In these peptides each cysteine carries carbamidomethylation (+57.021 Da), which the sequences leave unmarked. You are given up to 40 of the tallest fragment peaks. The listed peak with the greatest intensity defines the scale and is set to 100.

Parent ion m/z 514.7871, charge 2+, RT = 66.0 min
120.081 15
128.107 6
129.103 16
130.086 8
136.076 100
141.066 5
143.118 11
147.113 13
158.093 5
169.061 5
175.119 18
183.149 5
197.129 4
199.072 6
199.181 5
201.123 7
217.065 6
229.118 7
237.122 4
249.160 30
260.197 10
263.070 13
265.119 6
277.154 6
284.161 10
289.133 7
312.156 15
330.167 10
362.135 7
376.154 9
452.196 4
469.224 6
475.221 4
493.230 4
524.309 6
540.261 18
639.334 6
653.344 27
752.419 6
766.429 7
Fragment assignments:
m/z 129.103: y1-H2O
m/z 130.086: y1-NH3
m/z 136.076: Y immonium
m/z 147.113: y1
m/z 201.123: ID-CO internal
m/z 229.118: ID internal
m/z 237.122: TY-CO internal
m/z 249.160: a2
m/z 260.197: y2
m/z 265.119: TY internal
m/z 277.154: b2
m/z 312.156: IDT-H2O internal
m/z 330.167: IDT internal
m/z 493.230: IDTY internal
m/z 524.309: y4
m/z 639.334: y5
m/z 752.419: y6
Interpretation: YLIDTYIK
Conf.: near certain
Next best: none close
Modified residues: none; Molecular formula: C50H77N9O14; Calculated mass: 1027.5590 Da; Error: +0.6 ppm; Bonds covered: 5 of 7; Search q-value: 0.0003; Observed mass: 1027.560 Da
Probably mixed in: M[Oxidation]DILAYMR, 2+, precursor 514.75. Ions: y1 175.119, b2 263.070, b3 376.154, y3 469.224, y4 540.261, y5 653.344, y6 766.429

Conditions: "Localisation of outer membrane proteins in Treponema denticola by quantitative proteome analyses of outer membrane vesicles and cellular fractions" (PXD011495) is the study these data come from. The sample under study is from Treponema denticola ATCC 35405. Conditions of this sample: strain: ATCC 35405. Digestion enzyme: trypsin. Mass spectrometer Q Exactive, fragmentation HCD.